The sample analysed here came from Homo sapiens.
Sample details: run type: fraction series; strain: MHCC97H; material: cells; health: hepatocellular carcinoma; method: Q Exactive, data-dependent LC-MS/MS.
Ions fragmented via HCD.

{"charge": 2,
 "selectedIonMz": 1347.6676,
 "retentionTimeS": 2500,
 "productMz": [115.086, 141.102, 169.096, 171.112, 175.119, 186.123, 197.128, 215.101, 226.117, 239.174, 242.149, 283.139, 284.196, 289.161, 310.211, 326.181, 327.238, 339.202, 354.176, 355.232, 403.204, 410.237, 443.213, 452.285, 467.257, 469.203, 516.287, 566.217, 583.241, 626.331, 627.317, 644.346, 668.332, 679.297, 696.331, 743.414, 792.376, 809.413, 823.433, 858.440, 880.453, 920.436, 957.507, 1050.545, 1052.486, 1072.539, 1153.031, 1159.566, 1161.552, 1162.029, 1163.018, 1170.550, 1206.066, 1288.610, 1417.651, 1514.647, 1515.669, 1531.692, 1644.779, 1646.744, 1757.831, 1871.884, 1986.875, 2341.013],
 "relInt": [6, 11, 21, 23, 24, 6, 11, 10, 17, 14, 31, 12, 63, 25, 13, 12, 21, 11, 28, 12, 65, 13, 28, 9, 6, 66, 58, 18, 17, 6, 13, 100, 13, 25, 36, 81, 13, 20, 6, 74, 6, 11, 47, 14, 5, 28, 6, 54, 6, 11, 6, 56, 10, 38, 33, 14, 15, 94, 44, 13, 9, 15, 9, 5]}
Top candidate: IGLAPAGGADNLINEESDVDVQLNNR
Confidence: confident, 99%
Modified residues: none; Monoisotopic mass: 2693.3257 Da; Mass error: -1.9 ppm; Cleavages seen: 19 of 25; Taxon: Homo sapiens; Precursor neutral mass: 2693.321 Da; Order not shown by the fragments: I1-G2, A6-D10, N11-L12
Assigned peaks: [(175.119, "y1"), (289.161, "y2"), (403.204, "y3"), (516.287, "y4"), (644.346, "y5"), (743.414, "y6"), (858.440, "y7"), (957.507, "y8"), (1072.539, "y9"), (1159.566, "y10"), (1288.610, "y11"), (1417.651, "y12"), (1531.692, "y13"), (1644.779, "y14"), (1170.550, "y22^2+"), (1206.066, "y23^2+"), (171.112, "b2"), (284.196, "b3"), (355.232, "b4"), (452.285, "b5"), (823.433, "b10"), (1050.545, "b12"), (627.317, "y5-NH3"), (1161.552, "y22-H2O^2+"), (1162.029, "y22-NH3^2+"), (920.436, "b11-NH3"), (327.238, "a4"), (141.102, "int(AP-CO)"), (169.096, "int(AP)"), (215.101, "int(DV)"), (226.117, "int(PAG)"), (242.149, "int(QL)"), (283.139, "int(PAGG)"), (339.202, "int(GLAP)"), (354.176, "int(PAGGA)"), (469.203, "int(PAGGAD)")]